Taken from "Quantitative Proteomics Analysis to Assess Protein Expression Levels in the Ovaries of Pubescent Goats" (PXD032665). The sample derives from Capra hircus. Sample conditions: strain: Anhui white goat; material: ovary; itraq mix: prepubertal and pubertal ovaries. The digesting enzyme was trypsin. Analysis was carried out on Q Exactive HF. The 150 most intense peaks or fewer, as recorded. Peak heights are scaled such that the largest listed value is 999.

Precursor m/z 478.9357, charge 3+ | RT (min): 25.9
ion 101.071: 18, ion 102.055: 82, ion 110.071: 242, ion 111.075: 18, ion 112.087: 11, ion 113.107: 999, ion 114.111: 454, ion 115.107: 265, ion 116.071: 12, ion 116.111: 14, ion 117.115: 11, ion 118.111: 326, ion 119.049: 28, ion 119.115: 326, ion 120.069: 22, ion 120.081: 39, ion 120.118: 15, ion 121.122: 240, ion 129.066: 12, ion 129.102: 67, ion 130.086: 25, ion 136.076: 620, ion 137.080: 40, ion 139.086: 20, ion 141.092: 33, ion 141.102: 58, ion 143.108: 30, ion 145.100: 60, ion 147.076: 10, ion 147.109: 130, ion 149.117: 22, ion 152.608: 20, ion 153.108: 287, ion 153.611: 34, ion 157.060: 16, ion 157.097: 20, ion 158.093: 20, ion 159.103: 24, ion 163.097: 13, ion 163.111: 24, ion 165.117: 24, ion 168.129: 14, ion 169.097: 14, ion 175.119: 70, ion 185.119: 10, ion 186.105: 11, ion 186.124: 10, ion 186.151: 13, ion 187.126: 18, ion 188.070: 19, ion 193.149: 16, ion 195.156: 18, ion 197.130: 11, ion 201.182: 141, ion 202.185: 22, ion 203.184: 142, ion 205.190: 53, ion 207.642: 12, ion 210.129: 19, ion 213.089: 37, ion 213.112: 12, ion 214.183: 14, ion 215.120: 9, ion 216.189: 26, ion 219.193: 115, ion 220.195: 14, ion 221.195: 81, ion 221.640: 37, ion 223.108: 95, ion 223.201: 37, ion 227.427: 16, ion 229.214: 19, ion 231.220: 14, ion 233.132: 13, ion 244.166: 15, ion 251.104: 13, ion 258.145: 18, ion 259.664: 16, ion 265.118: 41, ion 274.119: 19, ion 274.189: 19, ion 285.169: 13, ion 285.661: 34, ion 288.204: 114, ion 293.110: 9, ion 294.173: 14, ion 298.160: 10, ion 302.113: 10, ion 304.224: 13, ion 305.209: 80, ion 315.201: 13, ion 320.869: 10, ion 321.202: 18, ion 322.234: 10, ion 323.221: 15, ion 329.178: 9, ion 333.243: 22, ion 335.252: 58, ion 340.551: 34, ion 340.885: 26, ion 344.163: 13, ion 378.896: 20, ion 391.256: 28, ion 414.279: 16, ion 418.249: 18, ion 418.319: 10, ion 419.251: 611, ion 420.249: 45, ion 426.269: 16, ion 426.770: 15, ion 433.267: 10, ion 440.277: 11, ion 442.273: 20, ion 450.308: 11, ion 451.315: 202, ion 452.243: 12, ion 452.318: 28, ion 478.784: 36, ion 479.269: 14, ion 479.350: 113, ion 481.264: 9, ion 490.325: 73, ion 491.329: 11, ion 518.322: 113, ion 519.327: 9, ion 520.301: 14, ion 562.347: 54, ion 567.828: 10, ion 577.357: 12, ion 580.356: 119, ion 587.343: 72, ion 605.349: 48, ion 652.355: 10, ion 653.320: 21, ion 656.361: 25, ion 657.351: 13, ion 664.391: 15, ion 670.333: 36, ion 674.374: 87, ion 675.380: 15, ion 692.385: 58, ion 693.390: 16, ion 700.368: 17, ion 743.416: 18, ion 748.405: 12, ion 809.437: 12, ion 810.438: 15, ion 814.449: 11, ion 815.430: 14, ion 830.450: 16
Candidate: [+304.2054]-NVSSYEK[+304.2054]
Conf.: almost certain
Runners-up: nothing close
PTMs: an iTRAQ 8-plex tag on the N-terminus and an iTRAQ 8-plex tag on K7 | Calculated mass: 1433.7976 Da | Mass error: -8.6 ppm | Cleavages seen: 6 of 6 | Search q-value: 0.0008 | Residues the ladder does not order: none
Assignments: Imm-E = 102.06 | reporter ion = 113.11 | reporter ion = 114.11 | reporter ion = 115.11 | reporter ion = 116.11 | reporter ion = 117.12 | reporter ion = 118.11 | reporter ion = 119.12 | reporter ion = 120.12 | reporter ion = 121.12 | Imm-Y = 136.08 | Imm-Y M+1 = 137.08 | whole tag = 305.21 | a1 = 391.26 | b1 = 419.25 | y1 = 451.32 | y1 M+1 = 452.32 | a2 = 490.33 | a2 M+1 = 491.33 | b2 = 518.32 | b2 M+1 = 519.33 | y2-H2O = 562.35 | a3 = 577.36 | y2 = 580.36 | b3-H2O = 587.34 | b3 = 605.35 | a4 = 664.39 | b4-H2O = 674.37 | b4-H2O M+1 = 675.38 | b4 = 692.39 | b4 M+1 = 693.39 | y3 = 743.42 | y4 = 830.45